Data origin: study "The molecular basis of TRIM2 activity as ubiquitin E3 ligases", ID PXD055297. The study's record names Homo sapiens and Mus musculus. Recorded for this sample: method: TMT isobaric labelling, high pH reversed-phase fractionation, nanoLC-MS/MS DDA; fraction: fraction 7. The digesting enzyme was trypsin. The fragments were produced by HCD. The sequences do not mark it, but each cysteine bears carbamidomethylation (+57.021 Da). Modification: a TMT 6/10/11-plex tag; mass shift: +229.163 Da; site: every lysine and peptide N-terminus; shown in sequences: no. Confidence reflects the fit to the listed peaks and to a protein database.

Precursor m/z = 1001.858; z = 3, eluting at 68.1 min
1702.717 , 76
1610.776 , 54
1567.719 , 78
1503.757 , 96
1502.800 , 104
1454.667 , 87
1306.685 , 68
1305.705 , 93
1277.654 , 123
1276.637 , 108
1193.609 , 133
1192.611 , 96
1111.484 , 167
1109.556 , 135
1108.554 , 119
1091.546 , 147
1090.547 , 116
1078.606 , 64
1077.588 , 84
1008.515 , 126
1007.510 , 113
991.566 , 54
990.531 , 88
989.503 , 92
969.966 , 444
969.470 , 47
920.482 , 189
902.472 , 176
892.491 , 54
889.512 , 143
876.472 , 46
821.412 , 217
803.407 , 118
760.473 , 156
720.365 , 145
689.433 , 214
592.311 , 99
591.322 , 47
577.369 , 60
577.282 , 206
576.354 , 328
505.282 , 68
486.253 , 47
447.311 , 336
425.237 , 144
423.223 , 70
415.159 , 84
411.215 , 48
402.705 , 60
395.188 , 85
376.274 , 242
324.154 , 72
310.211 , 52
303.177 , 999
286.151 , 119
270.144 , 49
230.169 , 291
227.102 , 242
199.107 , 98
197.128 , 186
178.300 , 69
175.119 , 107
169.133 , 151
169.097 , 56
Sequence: SSTSQTVSTPAPEPVIDSTEAIEAK
Estimated confidence: almost certain, 99%
PTMs: only the fixed ones
Elemental formula: C123[13C]8H217N29[15N]2O48
Calculated monoisotopic mass: 3002.5701 Da
Intensity explained: 53%
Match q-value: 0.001
Protein match: Nucleoprotein TPR (Tpr, F6ZDS4)
Location: 719-743
Observed mass: 3002.552 Da
Stretches of unproven order: S1-T3, P10-A11, P12-V15, S18-T19
Identified fragments: y1 +K (376.27); y2 +A (447.31); y3 +E (576.35); y4 +I (689.43); y5 +A (760.47); y6 +E (889.51); y8 +ST (1077.59); y9 +D (1192.61); y10 +I (1305.71); b3 +SST (505.28); b4 +S (592.31); b5 +Q (720.37); b6 +T (821.41); b7 +V (920.48); b8 +S (1007.51); b9 +T (1108.55); b11 +PA (1276.64); y17-17(2+) (990.53); b6-18 (803.41); b7-18 (902.47); b8-18 (989.50); b9-18 (1090.55); b9-17 (1091.55); a7 (892.49); int(TPA) (270.14); int(PVI) (310.21); int(PEP) (324.15); int(PAPE) (395.19); int(PEPV) (423.22); int(PVID) (425.24); whole tag (230.17); b8 isotope (1008.52); b9 isotope (1109.56); y9 isotope (1193.61)